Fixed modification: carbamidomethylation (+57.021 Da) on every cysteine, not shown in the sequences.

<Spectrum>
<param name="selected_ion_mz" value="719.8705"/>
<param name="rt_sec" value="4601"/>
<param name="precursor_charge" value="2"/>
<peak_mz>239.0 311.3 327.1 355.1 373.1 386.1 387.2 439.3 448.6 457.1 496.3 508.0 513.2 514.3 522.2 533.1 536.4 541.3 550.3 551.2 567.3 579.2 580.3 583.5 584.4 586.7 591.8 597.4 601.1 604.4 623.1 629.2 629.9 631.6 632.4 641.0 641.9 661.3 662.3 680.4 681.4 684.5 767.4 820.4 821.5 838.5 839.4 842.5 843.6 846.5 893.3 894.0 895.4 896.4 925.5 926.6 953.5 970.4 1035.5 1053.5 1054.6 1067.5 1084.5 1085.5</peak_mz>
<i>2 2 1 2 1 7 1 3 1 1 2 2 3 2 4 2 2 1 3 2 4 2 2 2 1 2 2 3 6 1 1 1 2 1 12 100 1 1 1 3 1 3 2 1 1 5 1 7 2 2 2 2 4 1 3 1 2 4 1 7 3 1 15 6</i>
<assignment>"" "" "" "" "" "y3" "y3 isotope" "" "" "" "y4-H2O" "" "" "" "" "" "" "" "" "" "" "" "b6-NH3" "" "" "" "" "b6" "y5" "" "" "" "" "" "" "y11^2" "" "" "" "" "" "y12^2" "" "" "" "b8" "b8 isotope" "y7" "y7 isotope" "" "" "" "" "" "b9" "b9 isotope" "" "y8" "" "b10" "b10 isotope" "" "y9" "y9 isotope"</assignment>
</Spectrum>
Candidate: ASPVNQKLSQFGY
Reliability: 99%
PTMs: none
Theoretical neutral mass: 1437.7252 Da
Mass error: +0.8 ppm
Matched intensity: 65%
Bond coverage: 8 of 12
Protein's organism: Schizosaccharomyces pombe
Stretches of unproven order: P3-V4, K7-L8, F11-Y13

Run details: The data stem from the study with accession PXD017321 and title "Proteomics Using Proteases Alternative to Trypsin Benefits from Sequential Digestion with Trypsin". The sample is from Schizosaccharomyces pombe OY26. Sample conditions: strain: oy26; material: whole cell lysate; extract: in-gel digest with GluC. The protease here was Glu-C. The measurements used LTQ Orbitrap Elite as the mass spectrometer and CID for fragmentation. Low-resolution MS/MS; allow 0.5 m/z on fragment masses.